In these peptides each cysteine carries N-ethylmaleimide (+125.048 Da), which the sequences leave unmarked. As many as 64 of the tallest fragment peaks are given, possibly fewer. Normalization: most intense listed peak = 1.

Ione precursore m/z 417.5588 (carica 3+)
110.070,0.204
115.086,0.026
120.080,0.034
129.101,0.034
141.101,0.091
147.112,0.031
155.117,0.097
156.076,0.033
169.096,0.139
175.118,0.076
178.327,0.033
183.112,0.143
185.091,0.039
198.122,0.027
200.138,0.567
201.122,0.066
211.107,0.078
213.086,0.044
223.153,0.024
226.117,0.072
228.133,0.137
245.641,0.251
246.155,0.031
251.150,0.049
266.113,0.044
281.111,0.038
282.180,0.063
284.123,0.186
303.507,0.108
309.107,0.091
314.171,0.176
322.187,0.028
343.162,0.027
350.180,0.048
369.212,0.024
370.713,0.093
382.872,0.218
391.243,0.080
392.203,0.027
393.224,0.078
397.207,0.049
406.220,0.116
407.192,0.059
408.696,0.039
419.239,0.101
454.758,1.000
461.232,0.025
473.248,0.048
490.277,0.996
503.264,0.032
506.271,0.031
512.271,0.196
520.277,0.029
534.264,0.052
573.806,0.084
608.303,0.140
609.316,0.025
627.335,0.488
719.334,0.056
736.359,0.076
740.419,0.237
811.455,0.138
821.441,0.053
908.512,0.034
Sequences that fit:
  NLDPALHPFAR	0.99
Formula: C57H87N17O15; Calculated mass: 1249.6568 Da; Intensity explained: 75%; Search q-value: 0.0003; Precursor neutral mass: 1249.655 Da; Residues whose order the peaks leave open: N1-L2
Peak assignments:
110.070,0.204 [Imm-H]
115.086,0.026 [n/a]
120.080,0.034 [Imm-F]
129.101,0.034 [n/a]
141.101,0.091 [internal PA-CO]
147.112,0.031 [n/a]
155.117,0.097 [n/a]
156.076,0.033 [n/a]
169.096,0.139 [internal PA]
175.118,0.076 [y1]
178.327,0.033 [n/a]
183.112,0.143 [n/a]
185.091,0.039 [internal DP-CO]
198.122,0.027 [n/a]
200.138,0.567 [a2]
201.122,0.066 [n/a]
211.107,0.078 [b2-NH3]
213.086,0.044 [internal DP]
223.153,0.024 [internal LH-CO]
226.117,0.072 [n/a]
228.133,0.137 [b2]
245.641,0.251 [y4++]
246.155,0.031 [y2]
251.150,0.049 [internal LH]
266.113,0.044 [n/a]
281.111,0.038 [n/a]
282.180,0.063 [internal PAL]
284.123,0.186 [internal DPA]
303.507,0.108 [y8+++]
309.107,0.091 [n/a]
314.171,0.176 [y5++]
322.187,0.028 [internal ALH]
343.162,0.027 [b3]
350.180,0.048 [n/a]
369.212,0.024 [n/a]
370.713,0.093 [y6++]
382.872,0.218 [n/a]
391.243,0.080 [n/a]
392.203,0.027 [n/a]
393.224,0.078 [y3]
397.207,0.049 [internal LDPA]
406.220,0.116 [n/a]
407.192,0.059 [n/a]
408.696,0.039 [n/a]
419.239,0.101 [internal PALH]
454.758,1.000 [y8++]
461.232,0.025 [n/a]
473.248,0.048 [y4-NH3]
490.277,0.996 [y4]
503.264,0.032 [b9++]
506.271,0.031 [n/a]
512.271,0.196 [y9++]
520.277,0.029 [n/a]
534.264,0.052 [n/a]
573.806,0.084 [n/a]
608.303,0.140 [n/a]
609.316,0.025 [n/a]
627.335,0.488 [y5]
719.334,0.056 [n/a]
736.359,0.076 [n/a]
740.419,0.237 [y6]
811.455,0.138 [y7]
821.441,0.053 [n/a]
908.512,0.034 [y8]

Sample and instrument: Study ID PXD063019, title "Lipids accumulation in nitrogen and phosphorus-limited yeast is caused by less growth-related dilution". Organisms in this study: Yarrowia lipolytica and Rhodotorula toruloides. Sample conditions: strain: IFO0880; material: cells; method: label-free data-dependent acquisition, Orbitrap Fusion Lumos. enzyme=trypsin. Fragmentation by HCD.